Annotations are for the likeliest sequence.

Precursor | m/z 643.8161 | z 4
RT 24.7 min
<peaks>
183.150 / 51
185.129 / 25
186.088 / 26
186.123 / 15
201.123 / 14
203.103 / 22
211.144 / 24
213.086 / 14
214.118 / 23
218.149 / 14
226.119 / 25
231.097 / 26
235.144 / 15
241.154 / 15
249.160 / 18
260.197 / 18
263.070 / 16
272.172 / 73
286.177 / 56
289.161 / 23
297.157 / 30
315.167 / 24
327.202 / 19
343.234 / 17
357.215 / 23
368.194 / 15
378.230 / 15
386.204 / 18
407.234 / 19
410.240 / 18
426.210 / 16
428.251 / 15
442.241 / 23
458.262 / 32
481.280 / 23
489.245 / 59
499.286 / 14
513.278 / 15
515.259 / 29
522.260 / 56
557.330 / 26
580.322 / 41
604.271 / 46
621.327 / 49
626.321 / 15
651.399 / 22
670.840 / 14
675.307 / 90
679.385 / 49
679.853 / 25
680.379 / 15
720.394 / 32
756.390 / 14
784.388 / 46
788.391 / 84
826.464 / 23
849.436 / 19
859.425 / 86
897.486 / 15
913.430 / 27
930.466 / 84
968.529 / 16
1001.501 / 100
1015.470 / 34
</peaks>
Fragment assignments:
y2 +IK	260.197
y3 +M(+15.99)	407.234
y4 +D	522.260
y5 +V	621.327
y6 +Y	784.388
y7 +E	913.430
b4	442.241
b8	897.486
b9 +A	968.529
b10(2+) +G	513.278
b13(2+) +FN(+0.98)A	679.853
y3-CH4SO	343.234
y4-CH4SO	458.262
y5-CH4SO	557.330
y6-CH4SO	720.394
y7-CH4SO	849.436
b13-H2O(2+)	670.840
Peptide matches:
- VRADKNVNAGFN(+0.98)AATEEYVDM(+15.99)IK | 0.90
Mods: deamidation on N12 and oxidation on M21
Theoretical neutral mass: 2571.2275 Da
Error: +3.0 ppm
Matched intensity: 23%
Bonds covered: 11 of 22
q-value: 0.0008
From protein: Chaperonin GroEL (groEL, A0A0K2G9S5)
Residues: 467-489
Species: Nitrospira moscoviensis
Neutral mass: 2571.235 Da
Order taken from the database: V1-D4, K5-N8, F11-A13, A14-E16, I22-K23

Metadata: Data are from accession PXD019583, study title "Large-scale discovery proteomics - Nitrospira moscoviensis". Sample source (organism): Nitrospira moscoviensis. Sample details: strain: M-1; genome: NZ_CP011801.1; material: cells; medium: NOB mineral salts medium with nitrite; setting: membrane bioreactor, steady state; extract: membrane protein fraction (DDM solubilised). The enzyme used for digestion was trypsin. Analysis was carried out on Q Exactive.